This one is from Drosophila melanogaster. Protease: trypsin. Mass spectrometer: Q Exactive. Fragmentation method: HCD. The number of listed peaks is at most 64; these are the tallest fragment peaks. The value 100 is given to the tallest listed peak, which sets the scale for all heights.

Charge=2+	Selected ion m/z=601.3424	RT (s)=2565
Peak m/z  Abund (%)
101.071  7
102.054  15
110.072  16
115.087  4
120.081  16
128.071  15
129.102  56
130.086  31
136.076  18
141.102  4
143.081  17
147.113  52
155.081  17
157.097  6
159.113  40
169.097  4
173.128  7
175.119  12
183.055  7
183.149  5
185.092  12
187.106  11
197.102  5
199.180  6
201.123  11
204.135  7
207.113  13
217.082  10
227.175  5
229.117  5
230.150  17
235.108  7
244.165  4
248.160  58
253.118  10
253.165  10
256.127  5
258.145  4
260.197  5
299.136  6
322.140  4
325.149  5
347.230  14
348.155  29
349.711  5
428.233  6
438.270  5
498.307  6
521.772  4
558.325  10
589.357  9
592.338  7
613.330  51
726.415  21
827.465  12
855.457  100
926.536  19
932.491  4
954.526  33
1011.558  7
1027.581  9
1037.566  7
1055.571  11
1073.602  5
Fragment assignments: 147.11: y1, 248.16: y2, 347.23: y3, 589.36: y5, 932.49: y8, 498.31: b4, 613.33: b5, 726.42: b6, 855.46: b7, 428.23: b7^2+, 954.53: b8, 1055.57: b9, 129.10: y1-H2O, 130.09: y1-NH3, 230.15: y2-H2O, 253.17: b2-NH3, 1037.57: b9-H2O, 827.47: a7, 926.54: a8, 1027.58: a9, 592.34: precursor-H2O^2+, 173.13: VT-CO internal, 201.12: VT internal, 229.12: VE internal, 102.05: E immonium
Proposed peptide: IRVEDIEVTK
Posterior probability: 99%
Lower-ranked matches: none in contention
PTMs: none | Calculated mass: 1200.6714 Da | Precursor mass error: -1.0 ppm | Share of listed intensity explained: 60% | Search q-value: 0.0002 | Source protein: G patch domain-containing protein 4 (Dmel\CG15561, Q9V9Z8) | Organism: Drosophila melanogaster | Order not shown by the fragments: I1-R2, V3-E4